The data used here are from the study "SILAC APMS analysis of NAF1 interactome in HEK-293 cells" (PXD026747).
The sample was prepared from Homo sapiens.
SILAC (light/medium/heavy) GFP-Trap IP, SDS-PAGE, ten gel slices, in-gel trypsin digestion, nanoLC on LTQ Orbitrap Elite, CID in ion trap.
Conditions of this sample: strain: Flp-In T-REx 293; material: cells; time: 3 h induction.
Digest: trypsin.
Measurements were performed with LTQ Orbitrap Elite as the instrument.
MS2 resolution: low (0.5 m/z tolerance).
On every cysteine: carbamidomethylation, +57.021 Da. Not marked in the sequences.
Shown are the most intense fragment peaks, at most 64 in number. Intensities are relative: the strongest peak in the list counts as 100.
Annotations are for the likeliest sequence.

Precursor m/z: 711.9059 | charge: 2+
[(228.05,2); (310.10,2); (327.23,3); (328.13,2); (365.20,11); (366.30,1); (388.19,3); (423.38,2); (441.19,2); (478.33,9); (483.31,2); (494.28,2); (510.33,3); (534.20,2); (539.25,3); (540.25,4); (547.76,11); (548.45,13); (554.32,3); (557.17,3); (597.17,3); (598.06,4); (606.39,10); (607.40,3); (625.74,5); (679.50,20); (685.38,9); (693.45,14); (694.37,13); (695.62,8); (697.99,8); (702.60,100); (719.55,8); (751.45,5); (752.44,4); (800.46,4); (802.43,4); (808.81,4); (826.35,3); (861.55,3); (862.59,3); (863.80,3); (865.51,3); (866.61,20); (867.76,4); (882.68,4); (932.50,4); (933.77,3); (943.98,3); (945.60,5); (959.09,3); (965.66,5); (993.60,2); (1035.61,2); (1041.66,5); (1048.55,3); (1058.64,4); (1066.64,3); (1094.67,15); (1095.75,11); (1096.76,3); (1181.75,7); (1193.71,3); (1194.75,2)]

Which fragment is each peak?
365.20: y3; 366.30: y3 iso1; 441.19: b4-17; 478.33: y4; 540.25: b5-17; 547.76: y9^2; 606.39: y5; 607.40: y5 iso1; 702.60: prec-18^2; 719.55: y6; 800.46: b7-17; 866.61: y7; 867.76: y7 iso1; 945.60: b8; 965.66: y8; 1041.66: b9-17; 1058.64: b9; 1094.67: y9; 1095.75: y9 iso1; 1181.75: y10

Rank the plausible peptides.
QLSEVFIQLPSR(+6)
Match confidence: high

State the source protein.
SWI/SNF-related matrix-associated actin-dependent regulator of chromatin subfamily A member 2 (SMARCA2, P51531), residues 1422 to 1433 (shared; other genes: 1).